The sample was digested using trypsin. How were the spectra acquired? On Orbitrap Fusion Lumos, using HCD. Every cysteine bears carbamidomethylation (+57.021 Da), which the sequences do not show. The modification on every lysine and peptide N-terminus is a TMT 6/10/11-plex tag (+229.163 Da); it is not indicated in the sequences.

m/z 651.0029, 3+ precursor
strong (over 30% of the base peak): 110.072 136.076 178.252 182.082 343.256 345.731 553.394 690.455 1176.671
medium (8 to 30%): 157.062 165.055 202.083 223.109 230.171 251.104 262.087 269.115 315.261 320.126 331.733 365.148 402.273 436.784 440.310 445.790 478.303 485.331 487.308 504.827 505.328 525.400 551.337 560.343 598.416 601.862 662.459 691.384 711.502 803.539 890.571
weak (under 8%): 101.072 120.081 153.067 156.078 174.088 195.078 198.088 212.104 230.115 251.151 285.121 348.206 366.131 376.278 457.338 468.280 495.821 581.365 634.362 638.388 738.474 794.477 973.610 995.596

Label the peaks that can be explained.
182.082  y1
269.115  y2
343.256  b1
440.310  b2
553.394  b3
690.455  b4
345.731  b4 2+
803.539  b5
402.273  b5 2+
890.571  b6
445.790  b6 2+
560.343  b8 2+
251.104  y2-H2O
365.148  y3-H2O
366.131  y3-NH3
436.784  b6-H2O 2+
973.610  b7-H2O
487.308  b7-H2O 2+
551.337  b8-H2O 2+
315.261  a1
525.400  a3
662.459  a4
174.088  internal NS-CO
202.083  internal NS
212.104  internal TQ-H2O
230.115  internal TQ
251.151  internal LH
262.087  internal M(ox)N
348.206  internal PLH
101.072  imm(Q)
110.072  imm(H)
136.076  imm(Y)
230.171  cleaved tag

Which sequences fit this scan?
- LPLHLSTQM(ox)NSTNSY 99%

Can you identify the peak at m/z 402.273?
That's b5 2+ at m/z 402.273, in other words the first 5 residues (LPLHL), charge 2+.

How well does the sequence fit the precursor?
Error in ppm: +7.6 (calculated m/z 650.9979).

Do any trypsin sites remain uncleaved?
None.

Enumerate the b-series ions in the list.
b1, b2, b3, b4, b5, b6 and b8.